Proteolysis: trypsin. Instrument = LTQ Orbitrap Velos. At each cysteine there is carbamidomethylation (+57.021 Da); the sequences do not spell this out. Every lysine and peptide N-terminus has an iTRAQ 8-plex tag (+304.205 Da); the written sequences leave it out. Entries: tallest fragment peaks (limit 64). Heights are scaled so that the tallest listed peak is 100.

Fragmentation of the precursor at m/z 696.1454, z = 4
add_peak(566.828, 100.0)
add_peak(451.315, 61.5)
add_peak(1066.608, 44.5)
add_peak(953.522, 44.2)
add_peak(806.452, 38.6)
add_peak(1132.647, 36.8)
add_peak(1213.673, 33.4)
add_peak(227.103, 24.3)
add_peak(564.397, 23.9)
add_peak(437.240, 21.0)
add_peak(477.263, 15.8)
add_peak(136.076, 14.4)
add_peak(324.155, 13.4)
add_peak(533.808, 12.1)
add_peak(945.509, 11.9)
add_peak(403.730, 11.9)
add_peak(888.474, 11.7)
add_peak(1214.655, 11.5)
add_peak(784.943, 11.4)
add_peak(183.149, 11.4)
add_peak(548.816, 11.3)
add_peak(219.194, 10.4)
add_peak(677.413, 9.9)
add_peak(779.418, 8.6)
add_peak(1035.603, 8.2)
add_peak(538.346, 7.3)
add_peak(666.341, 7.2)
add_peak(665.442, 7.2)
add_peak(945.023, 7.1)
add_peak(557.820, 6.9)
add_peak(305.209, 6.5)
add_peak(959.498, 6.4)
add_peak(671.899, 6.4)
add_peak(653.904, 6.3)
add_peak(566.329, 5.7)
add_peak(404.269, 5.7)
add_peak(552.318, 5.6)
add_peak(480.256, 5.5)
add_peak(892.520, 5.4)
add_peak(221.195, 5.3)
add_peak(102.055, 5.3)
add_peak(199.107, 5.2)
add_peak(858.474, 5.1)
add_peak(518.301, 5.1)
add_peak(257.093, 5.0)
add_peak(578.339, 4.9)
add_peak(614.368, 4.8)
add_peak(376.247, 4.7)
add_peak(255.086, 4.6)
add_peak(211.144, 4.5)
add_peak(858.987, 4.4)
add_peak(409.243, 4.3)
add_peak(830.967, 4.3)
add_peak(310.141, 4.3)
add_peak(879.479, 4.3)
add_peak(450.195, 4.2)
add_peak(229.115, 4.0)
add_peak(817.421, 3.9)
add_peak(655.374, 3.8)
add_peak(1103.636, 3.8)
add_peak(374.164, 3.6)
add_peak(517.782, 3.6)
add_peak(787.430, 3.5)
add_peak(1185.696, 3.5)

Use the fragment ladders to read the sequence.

Given a precursor m/z of 696.1454 and a charge of 4+, the neutral mass equals 2780.552 Da.

In the y series, reading runs from the C-terminus and begins at water plus a proton (19.018):
y1 451.315: +432.297 = K(+304.21)
y2 564.397: +113.082 = L/I
y3 665.442: +101.045 = T
y(n) 1035.603: +370.161 = unidentified residues
y(n) 1132.647: +97.044 = P
MH+ - last y ion: 1648.91 = unidentified residues

In the b series, reading runs from the N-terminus and begins at a proton (1.007):
b1 376.247: +375.240 = A with the terminal +304.21
b3 578.339: +202.092 = a mass that would fit A + M, or T + T
b4 677.413: +99.074 = V
b5 806.452: +129.039 = E
b6 953.522: +147.070 = F
b7 1066.608: +113.086 = L/I
b8 1213.673: +147.065 = F

b 1213.673 plus y 1132.647 differs from the neutral mass plus two protons by 436.25 = unidentified residues

Reading, N- to C-terminus: A[202.092 Da]VEFLF[436.25 Da]P[370.161 Da]TLK (unresolved stretches are given as masses). Mass does not tell L from I, so L stands for either.

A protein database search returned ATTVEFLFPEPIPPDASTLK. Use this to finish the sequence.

Gap 202.092 -> TT (202.095)
Gap 436.25 -> PEPI (436.232)
Gap 370.161 -> PDAS (370.149)
Peptide mass: 2780.546 Da (calculated).

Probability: 0.99
Annotation:
imm E	102.055
int PI-CO	183.149
int PE-CO	199.107
int PI	211.144
int PE	227.103
tag ion	305.209
int PPD	310.141
int PEP	324.155
b1	376.247
int PEPI	437.240
y1	451.315
y7++	518.301
y8-H2O++	557.820
y2	564.397
y8++	566.828
b3	578.339
y9-H2O++	614.368
y3	665.442
y10++	671.899
b4	677.413
y12++	784.943
b5	806.452
y13++	858.474
b6	953.522
y7	1035.603
b7	1066.608
y8	1132.647
b8	1213.673